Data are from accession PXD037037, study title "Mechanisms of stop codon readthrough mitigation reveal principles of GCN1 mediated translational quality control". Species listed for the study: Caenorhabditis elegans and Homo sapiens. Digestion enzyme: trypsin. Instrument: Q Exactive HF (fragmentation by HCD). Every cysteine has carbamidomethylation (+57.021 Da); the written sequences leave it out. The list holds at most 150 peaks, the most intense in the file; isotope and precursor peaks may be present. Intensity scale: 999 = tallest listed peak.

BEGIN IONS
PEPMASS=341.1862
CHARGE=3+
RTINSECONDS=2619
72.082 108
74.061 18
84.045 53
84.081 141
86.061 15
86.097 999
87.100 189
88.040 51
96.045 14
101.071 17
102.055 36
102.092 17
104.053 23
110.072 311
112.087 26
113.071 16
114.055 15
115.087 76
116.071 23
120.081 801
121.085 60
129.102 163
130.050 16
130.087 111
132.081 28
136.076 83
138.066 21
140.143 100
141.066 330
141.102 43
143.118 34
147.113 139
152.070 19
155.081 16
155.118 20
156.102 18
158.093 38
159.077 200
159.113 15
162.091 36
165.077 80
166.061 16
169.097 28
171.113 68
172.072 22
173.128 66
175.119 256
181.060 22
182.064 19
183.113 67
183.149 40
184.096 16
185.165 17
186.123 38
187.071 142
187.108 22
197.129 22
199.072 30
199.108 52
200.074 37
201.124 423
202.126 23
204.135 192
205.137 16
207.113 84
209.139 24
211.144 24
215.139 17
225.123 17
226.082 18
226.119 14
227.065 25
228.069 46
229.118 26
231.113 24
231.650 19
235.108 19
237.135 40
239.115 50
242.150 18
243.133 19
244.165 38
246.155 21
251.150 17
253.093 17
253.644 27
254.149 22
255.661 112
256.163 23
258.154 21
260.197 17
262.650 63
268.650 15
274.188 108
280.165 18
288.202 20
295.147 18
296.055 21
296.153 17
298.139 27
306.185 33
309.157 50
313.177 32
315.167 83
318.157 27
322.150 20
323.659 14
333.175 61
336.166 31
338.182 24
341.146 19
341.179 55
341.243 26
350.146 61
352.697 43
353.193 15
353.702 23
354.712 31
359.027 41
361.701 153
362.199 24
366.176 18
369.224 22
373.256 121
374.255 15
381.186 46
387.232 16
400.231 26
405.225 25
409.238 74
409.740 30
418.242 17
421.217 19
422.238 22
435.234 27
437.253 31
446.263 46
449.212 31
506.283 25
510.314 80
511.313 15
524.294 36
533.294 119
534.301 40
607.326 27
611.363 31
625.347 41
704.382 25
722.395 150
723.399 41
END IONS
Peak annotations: {"175.119": "y(1)+", "625.347": "y(5)+", "313.177": "y(5)++", "722.395": "y(6)+", "361.701": "y(6)++", "418.242": "y(7)++", "187.071": "b(2)+", "158.093": "y(1)-NH3+", "102.055": "a(1)+", "159.077": "a(2)+", "84.045": "E-H2O immonium", "86.097": "L/I immonium", "101.071": "Q immonium", "112.087": "R-NH3 immonium", "87.100": "L/I immonium isotope", "362.199": "y(6)++ isotope", "723.399": "y(6)+ isotope"}
Putative peptide: EGIPPPQQR - 85%
Monoisotopic mass: 1020.5352 Da | Mass error: +1.5 ppm | Protein: Ubiquitin-like protein NEDD8 (ned-8, Q93725) | Species: Caenorhabditis elegans | Precursor neutral mass: 1020.537 Da | Stretches of unproven order: E1-G2, P5-Q8